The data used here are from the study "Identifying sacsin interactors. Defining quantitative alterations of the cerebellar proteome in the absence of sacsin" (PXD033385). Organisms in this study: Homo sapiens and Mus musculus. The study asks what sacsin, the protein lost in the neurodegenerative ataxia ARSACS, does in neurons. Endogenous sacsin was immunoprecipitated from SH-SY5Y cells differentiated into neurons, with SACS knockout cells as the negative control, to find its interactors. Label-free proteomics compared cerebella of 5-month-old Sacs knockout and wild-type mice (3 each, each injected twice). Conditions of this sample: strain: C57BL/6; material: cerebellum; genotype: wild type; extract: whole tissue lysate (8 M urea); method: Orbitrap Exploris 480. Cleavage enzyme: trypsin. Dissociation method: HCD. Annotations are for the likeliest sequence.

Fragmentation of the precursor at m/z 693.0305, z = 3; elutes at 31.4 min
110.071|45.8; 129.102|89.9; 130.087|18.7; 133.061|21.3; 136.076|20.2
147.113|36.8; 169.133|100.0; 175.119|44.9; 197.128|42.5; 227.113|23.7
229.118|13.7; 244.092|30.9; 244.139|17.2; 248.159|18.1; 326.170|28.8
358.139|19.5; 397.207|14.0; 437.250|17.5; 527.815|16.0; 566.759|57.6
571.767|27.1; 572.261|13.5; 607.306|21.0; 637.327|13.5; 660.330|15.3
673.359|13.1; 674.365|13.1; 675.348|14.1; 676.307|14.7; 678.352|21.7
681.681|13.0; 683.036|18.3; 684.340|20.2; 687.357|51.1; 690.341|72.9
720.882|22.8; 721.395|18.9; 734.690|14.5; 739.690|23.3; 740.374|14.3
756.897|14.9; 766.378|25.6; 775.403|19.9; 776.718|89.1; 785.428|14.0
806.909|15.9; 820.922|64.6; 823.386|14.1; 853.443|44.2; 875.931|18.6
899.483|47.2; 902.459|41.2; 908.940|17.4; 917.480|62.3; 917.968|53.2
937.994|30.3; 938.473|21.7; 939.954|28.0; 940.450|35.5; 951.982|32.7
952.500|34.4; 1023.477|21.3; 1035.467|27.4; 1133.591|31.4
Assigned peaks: y1 = 175.12; y3 = 437.25; y5 = 637.33; y6 = 766.38; y8 = 1023.48; y15++ = 853.44; y16++ = 917.48; b2 = 244.14; b8 = 785.43; b10++ = 527.82; b13++ = 720.88; b15++ = 820.92; b16++ = 902.46; b17++ = 951.98; b2-NH3 = 227.11; precursor-NH3+++ = 687.36; imm(Y) = 136.08
Proposed sequence: SRQGSGVILRQEEAEYVR (prob. 0.99)
Modifications: none | Theoretical neutral mass: 2076.0712 Da | Precursor mass error: -0.7 ppm | Backbone bonds with an ion: 9 of 17 | Measured neutral mass: 2076.070 Da